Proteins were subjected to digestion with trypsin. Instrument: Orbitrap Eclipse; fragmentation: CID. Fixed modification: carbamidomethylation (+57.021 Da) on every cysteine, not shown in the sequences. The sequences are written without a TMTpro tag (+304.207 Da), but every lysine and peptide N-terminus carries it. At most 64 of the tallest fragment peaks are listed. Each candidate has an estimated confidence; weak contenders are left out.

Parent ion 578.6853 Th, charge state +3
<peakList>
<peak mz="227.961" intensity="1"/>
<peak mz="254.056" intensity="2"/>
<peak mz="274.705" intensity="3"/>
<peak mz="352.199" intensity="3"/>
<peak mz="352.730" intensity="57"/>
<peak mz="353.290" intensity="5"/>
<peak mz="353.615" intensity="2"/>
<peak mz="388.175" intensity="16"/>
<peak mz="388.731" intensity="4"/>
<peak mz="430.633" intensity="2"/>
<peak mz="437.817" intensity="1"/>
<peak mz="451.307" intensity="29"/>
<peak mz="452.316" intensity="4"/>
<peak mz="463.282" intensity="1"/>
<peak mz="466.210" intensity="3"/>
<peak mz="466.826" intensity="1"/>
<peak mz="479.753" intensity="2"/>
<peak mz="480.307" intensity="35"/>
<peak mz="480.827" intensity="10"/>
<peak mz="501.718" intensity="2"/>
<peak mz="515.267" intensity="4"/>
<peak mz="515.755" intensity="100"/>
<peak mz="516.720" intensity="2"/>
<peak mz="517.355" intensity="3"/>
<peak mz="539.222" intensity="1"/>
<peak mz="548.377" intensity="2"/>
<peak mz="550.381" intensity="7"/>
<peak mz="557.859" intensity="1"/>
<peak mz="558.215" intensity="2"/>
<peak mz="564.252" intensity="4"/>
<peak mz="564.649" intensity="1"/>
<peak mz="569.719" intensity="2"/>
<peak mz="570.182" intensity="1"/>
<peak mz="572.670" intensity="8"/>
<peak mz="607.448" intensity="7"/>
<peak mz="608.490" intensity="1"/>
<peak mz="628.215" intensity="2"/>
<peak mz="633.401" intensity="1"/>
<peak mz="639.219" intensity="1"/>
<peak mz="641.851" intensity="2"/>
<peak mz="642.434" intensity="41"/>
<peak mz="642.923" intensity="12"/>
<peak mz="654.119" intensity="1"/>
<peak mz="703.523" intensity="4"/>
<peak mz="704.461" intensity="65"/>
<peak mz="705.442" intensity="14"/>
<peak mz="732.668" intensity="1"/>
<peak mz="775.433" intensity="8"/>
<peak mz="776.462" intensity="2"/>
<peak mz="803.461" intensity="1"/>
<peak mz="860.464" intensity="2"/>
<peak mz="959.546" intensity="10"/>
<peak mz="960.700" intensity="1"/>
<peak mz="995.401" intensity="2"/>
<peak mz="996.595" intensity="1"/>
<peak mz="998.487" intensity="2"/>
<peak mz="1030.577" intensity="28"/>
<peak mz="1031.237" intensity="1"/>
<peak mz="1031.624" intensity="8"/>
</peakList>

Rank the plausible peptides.
1. N[Deamidated]GVGVAGVAPGVK	probable, 90%

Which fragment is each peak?
y1 +K at 451.307, y2 +V at 550.381, y4 +PG at 704.461, y4 2+ at 352.730, b6 at 803.461, b7 +G at 860.464, b8 +V at 959.546, b9 +A at 1030.577, precursor-H2O 3+ at 572.670, y1 iso1 at 452.316

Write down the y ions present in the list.
y1, y2 and y4.

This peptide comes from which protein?
Secreted subtilisin-like protease (KY5_1731, A0A291Q4X0), residues 240 to 252.

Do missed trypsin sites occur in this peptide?
It has none.